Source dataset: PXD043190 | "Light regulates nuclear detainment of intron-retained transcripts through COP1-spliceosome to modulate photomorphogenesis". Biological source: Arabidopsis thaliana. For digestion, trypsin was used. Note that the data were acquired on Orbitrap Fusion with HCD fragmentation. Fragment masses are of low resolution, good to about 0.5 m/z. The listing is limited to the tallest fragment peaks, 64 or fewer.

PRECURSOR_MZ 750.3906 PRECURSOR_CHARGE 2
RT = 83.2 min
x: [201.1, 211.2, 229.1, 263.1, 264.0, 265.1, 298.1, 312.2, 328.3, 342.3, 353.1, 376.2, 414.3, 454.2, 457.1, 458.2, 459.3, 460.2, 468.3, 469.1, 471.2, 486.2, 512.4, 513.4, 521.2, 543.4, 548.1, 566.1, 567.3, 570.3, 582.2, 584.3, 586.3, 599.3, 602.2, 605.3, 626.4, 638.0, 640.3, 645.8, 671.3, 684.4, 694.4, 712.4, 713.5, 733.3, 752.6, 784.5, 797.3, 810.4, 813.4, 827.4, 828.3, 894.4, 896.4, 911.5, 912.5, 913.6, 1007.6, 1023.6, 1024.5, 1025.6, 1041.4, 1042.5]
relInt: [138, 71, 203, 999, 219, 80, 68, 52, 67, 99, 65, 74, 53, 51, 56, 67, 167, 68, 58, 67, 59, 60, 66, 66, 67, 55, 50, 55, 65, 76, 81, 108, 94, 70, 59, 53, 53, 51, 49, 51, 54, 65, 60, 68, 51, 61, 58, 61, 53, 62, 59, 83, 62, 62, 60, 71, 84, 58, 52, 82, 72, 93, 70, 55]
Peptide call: DLIGNAQDITPVML (0.99)
Elemental formula: C65H110N16O22S | Error: -2.3 ppm | Intensity explained: 45% | Neutral mass: 1498.767 Da | Order taken from the database: D1-L2, G4-N5, I9-T10, P11-V12, M13-L14
Labelled peaks:
201.1 a2
211.2 b2-H2O
229.1 b2
263.1 y2
342.3 b3
459.3 y4
460.2 y4 13C
513.4 b5
567.3 b6-NH3
584.3 b6
684.4 a7
694.4 b7-H2O
712.4 b7
810.4 b8-NH3
827.4 b8
912.5 a9
1023.6 b10-H2O